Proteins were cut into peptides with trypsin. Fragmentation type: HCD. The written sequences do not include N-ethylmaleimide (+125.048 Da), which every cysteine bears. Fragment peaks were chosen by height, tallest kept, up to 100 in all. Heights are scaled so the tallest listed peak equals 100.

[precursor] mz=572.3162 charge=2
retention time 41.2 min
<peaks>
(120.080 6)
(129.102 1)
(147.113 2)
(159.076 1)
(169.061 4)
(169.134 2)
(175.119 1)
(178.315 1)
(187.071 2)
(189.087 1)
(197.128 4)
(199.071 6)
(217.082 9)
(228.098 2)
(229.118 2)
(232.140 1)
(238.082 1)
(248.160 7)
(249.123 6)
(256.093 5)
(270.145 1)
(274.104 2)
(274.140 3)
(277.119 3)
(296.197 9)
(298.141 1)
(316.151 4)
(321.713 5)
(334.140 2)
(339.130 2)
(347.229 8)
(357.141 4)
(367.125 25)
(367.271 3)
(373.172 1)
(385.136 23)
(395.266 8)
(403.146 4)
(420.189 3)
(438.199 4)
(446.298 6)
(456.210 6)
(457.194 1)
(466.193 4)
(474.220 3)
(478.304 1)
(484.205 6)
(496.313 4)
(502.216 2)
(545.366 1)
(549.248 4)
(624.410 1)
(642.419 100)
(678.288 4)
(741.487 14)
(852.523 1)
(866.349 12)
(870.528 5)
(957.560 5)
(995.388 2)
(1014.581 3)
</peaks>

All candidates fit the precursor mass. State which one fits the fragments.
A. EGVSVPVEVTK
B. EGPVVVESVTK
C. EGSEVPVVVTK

C: EGSEVPVVVTK.

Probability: 0.99
Fragment assignments: 129.102 = y1-H2O, 147.113 = y1, 159.076 = a2, 169.061 = b2-H2O, 169.134 = internal VP-CO, 187.071 = b2, 189.087 = internal SE-CO, 197.128 = internal VP, 199.071 = internal SE-H2O, 217.082 = internal SE, 229.118 = internal EV, 248.160 = y2, 256.093 = b3-H2O, 274.104 = b3, 296.197 = internal VPV, 298.141 = internal SEV-H2O, 316.151 = internal SEV, 321.713 = y6++, 347.229 = y3, 373.172 = internal GSEV, 385.136 = b4-H2O, 395.266 = internal VPVV, 403.146 = b4, 446.298 = y4, 474.220 = a5, 484.205 = b5-H2O, 496.313 = internal PVVVT, 502.216 = b5, 545.366 = y5, 624.410 = y6-H2O, 642.419 = y6, 741.487 = y7, 852.523 = y8-H2O, 870.528 = y8, 957.560 = y9, 1014.581 = y10
Another precursor seems to contribute: FEGMEGMEGR (2+), giving 175.119 = y1, 232.140 = y2, 277.119 = b2, 334.140 = b3, 549.248 = y5, 678.288 = y6, 866.349 = y8, 995.388 = y9